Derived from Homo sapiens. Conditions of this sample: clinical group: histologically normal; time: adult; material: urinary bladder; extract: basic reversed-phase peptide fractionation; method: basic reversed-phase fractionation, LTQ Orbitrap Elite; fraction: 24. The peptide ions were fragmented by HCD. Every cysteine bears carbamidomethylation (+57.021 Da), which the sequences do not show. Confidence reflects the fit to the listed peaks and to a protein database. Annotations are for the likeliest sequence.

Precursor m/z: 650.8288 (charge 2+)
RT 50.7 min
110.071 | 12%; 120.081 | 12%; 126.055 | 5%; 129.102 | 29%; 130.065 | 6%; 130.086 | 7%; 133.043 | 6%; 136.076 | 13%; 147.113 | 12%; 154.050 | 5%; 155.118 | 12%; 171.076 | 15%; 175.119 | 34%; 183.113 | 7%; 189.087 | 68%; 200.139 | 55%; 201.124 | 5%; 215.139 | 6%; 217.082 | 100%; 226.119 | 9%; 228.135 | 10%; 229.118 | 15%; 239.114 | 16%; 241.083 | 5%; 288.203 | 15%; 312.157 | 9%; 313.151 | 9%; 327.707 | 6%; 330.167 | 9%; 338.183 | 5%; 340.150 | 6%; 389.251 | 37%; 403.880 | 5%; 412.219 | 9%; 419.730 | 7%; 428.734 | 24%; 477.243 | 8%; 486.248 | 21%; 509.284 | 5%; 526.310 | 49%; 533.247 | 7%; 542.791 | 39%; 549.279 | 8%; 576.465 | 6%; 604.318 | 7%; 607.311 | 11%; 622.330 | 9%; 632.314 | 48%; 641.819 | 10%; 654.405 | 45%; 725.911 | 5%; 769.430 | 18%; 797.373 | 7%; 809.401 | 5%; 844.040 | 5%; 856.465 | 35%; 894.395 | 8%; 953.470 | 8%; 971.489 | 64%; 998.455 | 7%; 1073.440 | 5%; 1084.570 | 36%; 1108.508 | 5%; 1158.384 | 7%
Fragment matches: 110.071 imm. H, 175.119 y1, 189.087 a2, 201.124 internal-LD-CO, 215.139 internal-TI, 217.082 b2, 229.118 internal-LD, 239.114 internal-HT, 288.203 y2, 312.157 b3-H2O, 327.707 y5^2, 330.167 b3, 389.251 y3, 419.730 y7-H2O^2, 428.734 y7^2, 477.243 y8-H2O^2, 486.248 y8^2, 509.284 y4-NH3, 526.310 y4, 542.791 y9^2, 607.311 y10^2, 641.819 parent-H2O^2, 654.405 y5, 769.430 y6, 856.465 y7, 894.395 b8-H2O, 953.470 y8-H2O, 971.489 y8, 1084.570 y9
ID: SELDSDKHTIR (99%)
Calculated monoisotopic mass: 1299.6419 Da
Precursor mass error: +0.9 ppm
Explained intensity: 66%
Backbone bonds with an ion: 10 of 10
From protein: Filamin-C (FLNC, Q14315)
Protein positions: 2457-2467
Species: Homo sapiens
Measured neutral mass: 1299.643 Da